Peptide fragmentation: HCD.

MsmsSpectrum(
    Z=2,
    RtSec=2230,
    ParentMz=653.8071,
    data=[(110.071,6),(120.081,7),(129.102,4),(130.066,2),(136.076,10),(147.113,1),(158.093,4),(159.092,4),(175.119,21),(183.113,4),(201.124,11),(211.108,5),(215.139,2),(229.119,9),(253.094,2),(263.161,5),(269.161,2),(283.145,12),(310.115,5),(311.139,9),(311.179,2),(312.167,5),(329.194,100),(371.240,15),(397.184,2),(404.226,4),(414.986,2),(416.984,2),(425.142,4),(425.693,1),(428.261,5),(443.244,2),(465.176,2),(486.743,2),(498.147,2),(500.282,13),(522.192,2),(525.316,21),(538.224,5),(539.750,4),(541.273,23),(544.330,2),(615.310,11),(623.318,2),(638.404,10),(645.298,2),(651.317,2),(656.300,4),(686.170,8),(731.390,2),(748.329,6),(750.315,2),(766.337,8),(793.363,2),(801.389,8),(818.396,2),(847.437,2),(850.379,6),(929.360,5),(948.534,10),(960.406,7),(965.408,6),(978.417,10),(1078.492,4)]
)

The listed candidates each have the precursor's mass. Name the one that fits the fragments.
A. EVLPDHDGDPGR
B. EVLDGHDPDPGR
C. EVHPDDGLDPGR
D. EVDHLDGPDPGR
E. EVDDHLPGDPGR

Candidate B.

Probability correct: 99%
Ion assignments: 175.119 y1, 329.194 y3, 541.273 y5, 656.300 y6, 793.363 y7, 397.184 y7(2+), 850.379 y8, 425.693 y8(2+), 965.408 y9, 1078.492 y10, 539.750 y10(2+), 229.119 b2, 651.317 b6, 766.337 b7, 978.417 b9, 158.093 y1-NH3, 312.167 y3-NH3, 211.108 b2-H2O, 748.329 b7-H2O, 960.406 b9-H2O, 201.124 a2, 623.318 a6, 645.298 parent-NH3(2+), 253.094 internal HD, 310.115 internal DGH, 425.142 internal DGHD, 465.176 internal HDPD, 110.071 immonium H